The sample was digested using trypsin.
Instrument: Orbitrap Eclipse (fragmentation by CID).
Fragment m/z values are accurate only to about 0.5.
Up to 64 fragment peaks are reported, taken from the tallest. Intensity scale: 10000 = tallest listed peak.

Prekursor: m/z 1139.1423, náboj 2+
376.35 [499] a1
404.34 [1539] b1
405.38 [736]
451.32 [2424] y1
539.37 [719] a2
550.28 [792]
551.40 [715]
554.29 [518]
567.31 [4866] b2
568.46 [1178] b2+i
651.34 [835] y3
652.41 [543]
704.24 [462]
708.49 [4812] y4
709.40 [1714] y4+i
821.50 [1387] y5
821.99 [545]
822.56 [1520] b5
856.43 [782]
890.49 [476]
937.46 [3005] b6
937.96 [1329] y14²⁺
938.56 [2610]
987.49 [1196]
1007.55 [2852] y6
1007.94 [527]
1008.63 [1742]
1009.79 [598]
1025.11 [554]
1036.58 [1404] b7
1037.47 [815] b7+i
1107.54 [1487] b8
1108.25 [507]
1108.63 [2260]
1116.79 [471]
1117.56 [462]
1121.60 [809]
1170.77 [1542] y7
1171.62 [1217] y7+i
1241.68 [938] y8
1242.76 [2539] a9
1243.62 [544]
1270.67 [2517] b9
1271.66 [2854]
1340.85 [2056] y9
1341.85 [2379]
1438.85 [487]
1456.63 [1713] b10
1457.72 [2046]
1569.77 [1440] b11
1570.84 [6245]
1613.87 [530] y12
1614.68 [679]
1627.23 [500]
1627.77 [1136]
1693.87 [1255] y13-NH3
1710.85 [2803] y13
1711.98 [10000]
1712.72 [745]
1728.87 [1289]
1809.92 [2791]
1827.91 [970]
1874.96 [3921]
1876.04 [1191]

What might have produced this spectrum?
(+304.21)-VYPGTDVAYWIGTVK(+304.21) (prob. 0.99)

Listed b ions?
b1, b2, b5, b6, b7, b8, b9, b10 and b11.

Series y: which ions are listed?
y1, y3, y4, y5, y6, y7, y8, y9, y12, y13 and y14.